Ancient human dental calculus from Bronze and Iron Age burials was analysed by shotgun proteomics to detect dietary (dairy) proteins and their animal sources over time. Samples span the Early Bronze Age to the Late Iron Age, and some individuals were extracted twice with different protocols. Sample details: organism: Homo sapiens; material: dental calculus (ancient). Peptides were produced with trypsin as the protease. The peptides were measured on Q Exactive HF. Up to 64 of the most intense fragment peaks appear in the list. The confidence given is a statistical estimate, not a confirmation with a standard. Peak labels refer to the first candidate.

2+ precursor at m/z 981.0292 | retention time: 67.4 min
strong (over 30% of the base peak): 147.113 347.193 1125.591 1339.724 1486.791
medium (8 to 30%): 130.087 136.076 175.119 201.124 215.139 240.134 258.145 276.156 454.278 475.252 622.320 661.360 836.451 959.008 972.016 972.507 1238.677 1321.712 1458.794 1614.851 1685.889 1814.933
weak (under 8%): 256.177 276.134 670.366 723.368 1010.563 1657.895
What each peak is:
m/z 147.11: y1 +K
m/z 276.16: y2 +E
m/z 347.19: y3 +A
m/z 475.25: y4 +Q
m/z 622.32: y5 +F
m/z 723.37: y6 +T
m/z 836.45: y7 +L
m/z 256.18: b2 +RV
m/z 454.28: b4 +PT
m/z 1010.56: b10
m/z 1125.59: b11 +D
m/z 1238.68: b12 +L
m/z 1339.72: b13 +T
m/z 670.37: b13(2+)
m/z 1486.79: b14 +F
m/z 1614.85: b15 +Q
m/z 1685.89: b16 +A
m/z 1814.93: b17 +E
m/z 130.09: y1-NH3
m/z 258.15: y2-H2O
m/z 1321.71: b13-H2O
m/z 661.36: b13-H2O(2+)
m/z 1458.79: a14
m/z 1657.90: a16
m/z 972.02: precursor-H2O(2+)
m/z 972.51: precursor-NH3(2+)
m/z 201.12: internal SL
m/z 215.14: internal LT
m/z 276.13: internal FQ
Possible peptides: {"RVPTPTGSLTDLTFQAEK": "90%"}
Order not fixed by the main ion series: R1-V2, P3-T4, P5-T10